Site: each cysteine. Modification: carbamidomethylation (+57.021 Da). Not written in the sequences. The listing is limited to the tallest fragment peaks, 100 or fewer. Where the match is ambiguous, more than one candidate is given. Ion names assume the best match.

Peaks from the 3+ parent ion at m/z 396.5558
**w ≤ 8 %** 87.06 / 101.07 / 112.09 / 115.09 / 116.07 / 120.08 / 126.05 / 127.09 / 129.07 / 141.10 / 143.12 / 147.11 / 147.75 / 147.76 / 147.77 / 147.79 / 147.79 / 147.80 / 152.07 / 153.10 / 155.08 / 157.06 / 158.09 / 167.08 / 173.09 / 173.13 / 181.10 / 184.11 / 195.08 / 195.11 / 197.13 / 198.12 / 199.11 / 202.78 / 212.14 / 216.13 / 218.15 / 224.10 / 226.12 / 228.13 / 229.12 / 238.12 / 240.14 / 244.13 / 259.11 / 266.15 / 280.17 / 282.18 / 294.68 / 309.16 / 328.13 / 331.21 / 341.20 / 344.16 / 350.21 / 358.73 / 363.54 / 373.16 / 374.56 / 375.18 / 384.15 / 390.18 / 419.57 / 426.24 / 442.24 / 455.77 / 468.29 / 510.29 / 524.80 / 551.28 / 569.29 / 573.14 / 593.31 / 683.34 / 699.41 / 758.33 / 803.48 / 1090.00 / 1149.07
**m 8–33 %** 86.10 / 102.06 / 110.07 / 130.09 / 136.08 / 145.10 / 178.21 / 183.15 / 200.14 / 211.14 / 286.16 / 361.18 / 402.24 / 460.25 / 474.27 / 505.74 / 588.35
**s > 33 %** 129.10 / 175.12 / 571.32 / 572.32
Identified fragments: 571.32 y5-NH3; 175.12 y1; 588.35 y5; 460.25 y4; 402.24 y7^2+; 102.06 E immonium; 286.16 y5-NH3^2+; 331.21 y3; 803.48 y7; 350.21 y6-NH3^2+; 442.24 y4-H2O; 158.09 y1-NH3; 112.09 R-NH3 immonium; 294.68 y5^2+; 699.41 y6-NH3; 87.06 N immonium; 358.73 y6^2+
Interpretation: (ac)-ENVSKKEGVR
Estimated probability: 0.90
Competing matches: none
Calculated monoisotopic mass: 1186.6306 Da
Precursor error: +12.6 ppm
Order taken from the database: E1-V3, G8-V9

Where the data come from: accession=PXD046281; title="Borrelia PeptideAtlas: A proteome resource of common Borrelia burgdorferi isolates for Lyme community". Organism(s): Borreliella burgdorferi. Sample details: run type: fraction series; strain: B31-5A4; extract: total proteome, high pH reversed-phase fractionation; fraction: fraction 13.